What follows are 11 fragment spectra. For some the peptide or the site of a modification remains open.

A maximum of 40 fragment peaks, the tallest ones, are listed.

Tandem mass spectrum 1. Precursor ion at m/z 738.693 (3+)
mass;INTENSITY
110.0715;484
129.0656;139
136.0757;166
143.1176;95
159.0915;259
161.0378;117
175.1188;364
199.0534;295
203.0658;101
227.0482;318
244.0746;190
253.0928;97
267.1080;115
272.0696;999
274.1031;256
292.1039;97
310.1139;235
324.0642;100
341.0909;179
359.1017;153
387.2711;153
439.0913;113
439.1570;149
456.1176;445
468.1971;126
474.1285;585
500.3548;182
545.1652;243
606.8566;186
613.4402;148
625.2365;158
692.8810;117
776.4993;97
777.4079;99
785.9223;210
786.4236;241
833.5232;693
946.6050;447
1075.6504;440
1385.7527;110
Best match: C[+57.0215]Q[-17.0265]SDAVWGDHEIGYLLLVR
ID confidence: 0.75
Identified fragments:
110.0715 → Imm-H
136.0757 → Imm-Y
159.0915 → Imm-W
175.1188 → y1
203.0658 → int. SD
244.0746 → a2
253.0928 → int. DH
267.1080 → int. HE
272.0696 → b2
274.1031 → int. SDA
310.1139 → int. GDH
341.0909 → b3-H2O
359.1017 → b3
387.2711 → y3
439.1570 → int. GDHE
456.1176 → b4-H2O
474.1285 → b4
500.3548 → y4
545.1652 → b5
606.8566 → y10++
613.4402 → y5
692.8810 → y12++
776.4993 → y6
777.4079 → y13-NH3++
785.9223 → y13++
786.4236 → y13++ 13C
833.5232 → y7
946.6050 → y8
1075.6504 → y9

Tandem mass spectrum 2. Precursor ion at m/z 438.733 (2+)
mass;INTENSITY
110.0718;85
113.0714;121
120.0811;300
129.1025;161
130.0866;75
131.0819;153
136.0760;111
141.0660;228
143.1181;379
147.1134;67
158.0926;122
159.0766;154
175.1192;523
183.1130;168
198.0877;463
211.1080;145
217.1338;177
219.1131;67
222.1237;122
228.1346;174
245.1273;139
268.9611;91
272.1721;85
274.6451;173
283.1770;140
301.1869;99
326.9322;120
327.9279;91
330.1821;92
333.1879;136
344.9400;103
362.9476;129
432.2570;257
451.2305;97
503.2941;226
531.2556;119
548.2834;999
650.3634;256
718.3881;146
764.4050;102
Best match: GTGIPFQ[+0.9840]R
ID confidence: 0.98
Mods: deamidation on Q7
Identified fragments:
120.0811 → Imm-F
131.0819 → a2
141.0660 → b2-H2O
158.0926 → y1-NH3
159.0766 → b2
175.1192 → y1
198.0877 → b3-H2O
217.1338 → int. PF-CO
245.1273 → int. PF
274.6451 → y4++
451.2305 → y3
531.2556 → y4-NH3
548.2834 → y4
718.3881 → y6

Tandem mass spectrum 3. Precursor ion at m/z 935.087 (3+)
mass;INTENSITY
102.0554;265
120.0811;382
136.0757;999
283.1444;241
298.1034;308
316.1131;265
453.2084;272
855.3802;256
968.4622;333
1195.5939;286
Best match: EGEYFVEYDGGNTFNILK[+58.0055]TDYDR
ID confidence: 0.40
Identified fragments:
102.0554 → a1
120.0811 → Imm-F
136.0757 → Imm-Y
298.1034 → b3-H2O
316.1131 → b3
453.2084 → y3
855.3802 → y6
968.4622 → y7
1195.5939 → y9

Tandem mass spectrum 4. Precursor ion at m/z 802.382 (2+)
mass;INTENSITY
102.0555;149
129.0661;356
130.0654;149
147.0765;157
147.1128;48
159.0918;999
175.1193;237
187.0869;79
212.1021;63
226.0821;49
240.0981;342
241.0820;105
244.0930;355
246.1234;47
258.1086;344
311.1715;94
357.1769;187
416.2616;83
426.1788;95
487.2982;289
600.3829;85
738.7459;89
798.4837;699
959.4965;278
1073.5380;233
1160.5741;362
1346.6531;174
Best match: EQWSN[+0.9840]C[+57.0215]PTIAQIR
ID confidence: 0.98
Mods: deamidation on N5 and carbamidomethylation on C6
Identified fragments:
102.0555 → a1
159.0918 → Imm-W
175.1193 → y1
240.0981 → b2-H2O
241.0820 → b2-NH3
258.1086 → b2
416.2616 → y3
426.1788 → b3-H2O
487.2982 → y4
600.3829 → y5
798.4837 → y7
1073.5380 → y9
1160.5741 → y10
1346.6531 → y11

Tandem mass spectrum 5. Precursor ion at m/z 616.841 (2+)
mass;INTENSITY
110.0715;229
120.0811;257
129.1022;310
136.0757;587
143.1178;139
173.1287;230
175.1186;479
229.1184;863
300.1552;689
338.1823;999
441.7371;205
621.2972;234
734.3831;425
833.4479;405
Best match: LDAVVIAPDYR picked at isotope +1
ID confidence: 0.99
Mods: none
Identified fragments:
136.0757 → Imm-Y
175.1186 → y1
229.1184 → b2
300.1552 → b3
338.1823 → y2
621.2972 → y5
734.3831 → y6
833.4479 → y7

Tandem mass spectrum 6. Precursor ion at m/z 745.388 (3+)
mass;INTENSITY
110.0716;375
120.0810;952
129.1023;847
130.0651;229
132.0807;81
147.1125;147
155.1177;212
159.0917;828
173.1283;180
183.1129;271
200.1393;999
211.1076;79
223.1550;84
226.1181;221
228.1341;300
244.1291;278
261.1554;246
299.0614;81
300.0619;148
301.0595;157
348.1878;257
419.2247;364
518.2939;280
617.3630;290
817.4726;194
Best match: NLDVDKLNGDWFSIVVASNK
ID confidence: 0.90
Mods: none
Identified fragments:
120.0810 → Imm-F
129.1023 → y1-H2O
147.1125 → y1
159.0917 → Imm-W
200.1393 → a2
211.1076 → b2-NH3
228.1341 → b2
244.1291 → y2-NH3
261.1554 → y2
348.1878 → y3
419.2247 → y4
518.2939 → y5
617.3630 → y6
817.4726 → y8

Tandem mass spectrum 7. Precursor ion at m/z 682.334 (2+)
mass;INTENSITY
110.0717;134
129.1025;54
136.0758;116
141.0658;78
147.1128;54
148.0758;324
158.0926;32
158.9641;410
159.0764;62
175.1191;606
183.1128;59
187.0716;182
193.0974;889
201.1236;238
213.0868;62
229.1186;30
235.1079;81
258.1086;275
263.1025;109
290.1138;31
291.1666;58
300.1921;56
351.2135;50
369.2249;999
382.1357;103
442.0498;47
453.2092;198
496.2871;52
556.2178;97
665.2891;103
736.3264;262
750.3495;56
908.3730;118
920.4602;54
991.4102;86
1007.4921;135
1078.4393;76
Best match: ADAVSGLHEDPPR
ID confidence: 0.99
Mods: none
Identified fragments:
110.0717 → Imm-H
158.0926 → y1-NH3
159.0764 → a2
175.1191 → y1
187.0716 → b2
258.1086 → b3
351.2135 → y3-H2O
369.2249 → y3
382.1357 → int. HED
750.3495 → y6
920.4602 → y8
1007.4921 → y9

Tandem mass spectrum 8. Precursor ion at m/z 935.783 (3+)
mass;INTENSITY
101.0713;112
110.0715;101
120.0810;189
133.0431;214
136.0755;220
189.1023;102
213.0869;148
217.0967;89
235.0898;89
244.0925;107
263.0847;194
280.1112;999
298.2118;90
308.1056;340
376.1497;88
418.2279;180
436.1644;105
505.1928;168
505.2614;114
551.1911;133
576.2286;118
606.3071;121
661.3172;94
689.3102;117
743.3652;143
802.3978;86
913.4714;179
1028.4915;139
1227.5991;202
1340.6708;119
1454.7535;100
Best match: C[+57.0215]FQDPDYEALLLIAQN[+0.9840]GLHTSPSSK
ID confidence: 0.90
Mods: carbamidomethylation on C1 and deamidation on N16
Identified fragments:
101.0713 → Imm-Q
110.0715 → Imm-H
120.0810 → Imm-F
133.0431 → a1
136.0755 → Imm-Y
213.0869 → int. DP
244.0925 → int. QD
280.1112 → a2
298.2118 → int. ALL
308.1056 → b2
376.1497 → int. PDY
418.2279 → y4
436.1644 → b3
505.1928 → int. PDYE
505.2614 → y5
551.1911 → b4
576.2286 → int. PDYEA
606.3071 → y6
689.3102 → int. PDYEAL
743.3652 → y7
913.4714 → y9
1028.4915 → y10
1227.5991 → y12
1340.6708 → y13

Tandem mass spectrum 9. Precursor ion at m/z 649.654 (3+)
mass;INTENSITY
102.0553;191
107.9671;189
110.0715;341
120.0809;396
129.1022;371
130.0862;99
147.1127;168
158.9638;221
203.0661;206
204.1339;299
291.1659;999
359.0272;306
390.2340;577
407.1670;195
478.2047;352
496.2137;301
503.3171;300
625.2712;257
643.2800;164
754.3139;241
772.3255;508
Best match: EASHAFEVSDSGNLIVSGK
ID confidence: 0.90
Mods: none
Identified fragments:
102.0553 → a1
110.0715 → Imm-H
120.0809 → Imm-F
129.1022 → y1-H2O
130.0862 → y1-NH3
147.1127 → y1
203.0661 → int. SD
204.1339 → y2
291.1659 → y3
390.2340 → y4
407.1670 → b4-H2O
478.2047 → b5-H2O
496.2137 → b5
503.3171 → y5
625.2712 → b6-H2O
643.2800 → b6
754.3139 → b7-H2O
772.3255 → b7

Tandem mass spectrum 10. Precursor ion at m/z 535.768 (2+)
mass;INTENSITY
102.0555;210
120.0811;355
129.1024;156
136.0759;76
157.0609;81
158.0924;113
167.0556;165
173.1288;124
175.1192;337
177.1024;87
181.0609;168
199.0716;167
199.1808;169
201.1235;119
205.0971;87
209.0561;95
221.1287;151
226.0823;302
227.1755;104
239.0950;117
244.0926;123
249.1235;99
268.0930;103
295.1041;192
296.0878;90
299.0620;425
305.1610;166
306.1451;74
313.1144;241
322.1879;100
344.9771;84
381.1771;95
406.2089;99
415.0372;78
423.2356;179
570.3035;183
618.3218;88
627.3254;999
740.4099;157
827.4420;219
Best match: ENSLGFTFR
ID confidence: 0.99
Mods: none
Identified fragments:
102.0555 → a1
120.0811 → Imm-F
158.0924 → y1-NH3
173.1288 → int. SL-CO
175.1192 → y1
177.1024 → int. GF-CO
201.1235 → int. SL
205.0971 → int. GF
221.1287 → int. FT-CO
226.0823 → b2-H2O
244.0926 → b2
249.1235 → int. FT
305.1610 → y2-NH3
306.1451 → int. GFT
313.1144 → b3-H2O
322.1879 → y2
406.2089 → y3-NH3
423.2356 → y3
570.3035 → y4
627.3254 → y5
740.4099 → y6
827.4420 → y7

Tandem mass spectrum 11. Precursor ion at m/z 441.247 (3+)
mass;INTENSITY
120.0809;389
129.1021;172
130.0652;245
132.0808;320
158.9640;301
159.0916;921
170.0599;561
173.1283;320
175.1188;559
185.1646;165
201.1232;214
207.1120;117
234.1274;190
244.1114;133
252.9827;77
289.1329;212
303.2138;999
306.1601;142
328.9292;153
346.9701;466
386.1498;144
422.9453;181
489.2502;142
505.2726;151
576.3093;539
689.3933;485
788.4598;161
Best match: WFSIVLASDKR
ID confidence: 0.99
Mods: none
Identified fragments:
120.0809 → Imm-F
159.0916 → Imm-W
173.1283 → int. SI-CO
175.1188 → y1
201.1232 → int. SI
303.2138 → y2
306.1601 → a2
505.2726 → y4
576.3093 → y5
689.3933 → y6
788.4598 → y7

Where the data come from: The specimen is from Rattus norvegicus. Digestion was done with trypsin.